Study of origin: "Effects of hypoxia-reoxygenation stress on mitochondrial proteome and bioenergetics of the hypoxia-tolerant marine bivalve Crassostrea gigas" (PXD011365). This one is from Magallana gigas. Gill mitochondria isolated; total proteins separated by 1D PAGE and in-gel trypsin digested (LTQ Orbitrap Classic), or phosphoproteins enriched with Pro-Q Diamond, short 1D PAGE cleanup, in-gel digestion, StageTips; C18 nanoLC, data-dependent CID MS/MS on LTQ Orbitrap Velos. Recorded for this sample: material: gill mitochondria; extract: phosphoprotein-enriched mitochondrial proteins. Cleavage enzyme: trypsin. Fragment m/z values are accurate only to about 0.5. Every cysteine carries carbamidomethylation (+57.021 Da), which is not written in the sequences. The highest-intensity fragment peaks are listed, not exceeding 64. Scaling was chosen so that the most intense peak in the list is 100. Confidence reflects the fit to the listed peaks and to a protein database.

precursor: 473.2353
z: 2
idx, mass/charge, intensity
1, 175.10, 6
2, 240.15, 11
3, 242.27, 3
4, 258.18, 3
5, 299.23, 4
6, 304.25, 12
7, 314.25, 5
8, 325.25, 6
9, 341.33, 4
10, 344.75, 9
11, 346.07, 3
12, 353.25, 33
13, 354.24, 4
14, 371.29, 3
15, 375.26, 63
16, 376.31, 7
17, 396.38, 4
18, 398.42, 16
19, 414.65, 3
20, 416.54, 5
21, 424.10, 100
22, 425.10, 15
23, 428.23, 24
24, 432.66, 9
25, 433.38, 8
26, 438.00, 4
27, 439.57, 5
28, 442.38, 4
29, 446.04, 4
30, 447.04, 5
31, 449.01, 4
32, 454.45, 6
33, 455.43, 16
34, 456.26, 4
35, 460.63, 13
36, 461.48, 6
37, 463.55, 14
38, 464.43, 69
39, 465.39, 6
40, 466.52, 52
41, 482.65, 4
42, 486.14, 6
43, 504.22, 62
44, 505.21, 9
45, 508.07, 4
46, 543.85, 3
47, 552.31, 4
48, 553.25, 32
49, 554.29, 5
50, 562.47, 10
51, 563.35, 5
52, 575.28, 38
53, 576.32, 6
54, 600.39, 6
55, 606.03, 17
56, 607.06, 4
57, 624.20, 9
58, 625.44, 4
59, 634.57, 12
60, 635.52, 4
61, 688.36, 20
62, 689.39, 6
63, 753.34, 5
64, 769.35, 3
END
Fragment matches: y1 (175.10), y2 (304.25), y3 (375.26), y4 (504.22), y5 (575.28), y6 (688.36), y6^2+ (344.75), b2 (258.18), b3 (371.29), y4-H2O (486.14), b2-H2O (240.15), b3-H2O (353.25), b5-H2O (553.25), b7-H2O (753.34), precursor-H2O^2+ (464.43), y3 isotope (376.31), y4 isotope (505.21), y5 isotope (576.32), y6 isotope (689.39)
Peptide call: EQLAEAER
How sure: very strong, 99%
Mods: none | Monoisotopic mass: 944.4563 Da | Mass error: -0.3 ppm | Intensity explained: 47% | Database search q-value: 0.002 | Order not shown by the fragments: E1-Q2